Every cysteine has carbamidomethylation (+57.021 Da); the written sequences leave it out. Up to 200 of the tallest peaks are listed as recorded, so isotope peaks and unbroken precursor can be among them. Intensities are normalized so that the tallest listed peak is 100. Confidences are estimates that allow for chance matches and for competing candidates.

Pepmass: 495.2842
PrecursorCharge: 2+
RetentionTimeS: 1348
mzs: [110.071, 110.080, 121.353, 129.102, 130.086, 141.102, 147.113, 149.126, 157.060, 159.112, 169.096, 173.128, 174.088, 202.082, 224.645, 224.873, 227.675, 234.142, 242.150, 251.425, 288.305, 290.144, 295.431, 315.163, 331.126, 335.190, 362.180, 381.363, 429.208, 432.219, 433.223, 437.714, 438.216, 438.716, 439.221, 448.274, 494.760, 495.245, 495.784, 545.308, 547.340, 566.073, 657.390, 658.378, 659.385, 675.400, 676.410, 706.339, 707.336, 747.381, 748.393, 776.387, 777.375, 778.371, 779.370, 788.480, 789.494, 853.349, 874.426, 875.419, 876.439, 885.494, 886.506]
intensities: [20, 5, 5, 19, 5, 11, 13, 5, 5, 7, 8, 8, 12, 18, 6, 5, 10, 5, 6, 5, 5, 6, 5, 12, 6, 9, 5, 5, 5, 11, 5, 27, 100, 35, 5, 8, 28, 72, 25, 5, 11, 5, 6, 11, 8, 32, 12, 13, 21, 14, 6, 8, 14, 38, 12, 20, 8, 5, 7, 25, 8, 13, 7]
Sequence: NSIQVLTSK
Probability correct: 0.99
Other contenders: -
PTMs: none
Formula: C42H76N12O15
Calculated monoisotopic mass: 988.5553 Da
Explained intensity: 24%
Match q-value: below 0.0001
Protein: Ribosome-binding protein 1 (RRBP1, Q9P2E9)
Protein positions: 158-166
Cleavage: one end was not made by the enzyme
Ion assignments: 147.113: y1, 234.142: y2, 335.190: y3, 448.274: y4, 224.645: y4^2, 547.340: y5, 675.400: y6, 788.480: y7, 202.082: b2, 315.163: b3, 129.102: y1-H2O, 130.086: y1-NH3, 657.390: y6-H2O, 658.378: y6-NH3, 174.088: a2, 659.385: y6-NH3 13C, 676.410: y6 13C

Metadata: Sample: Homo sapiens. Sample details: material: colon biopsy tissue; clinical group: severe ulcerative colitis; treatment: none (no infliximab history). The enzyme used for digestion was trypsin. Acquisition: HCD on Orbitrap Exploris 480.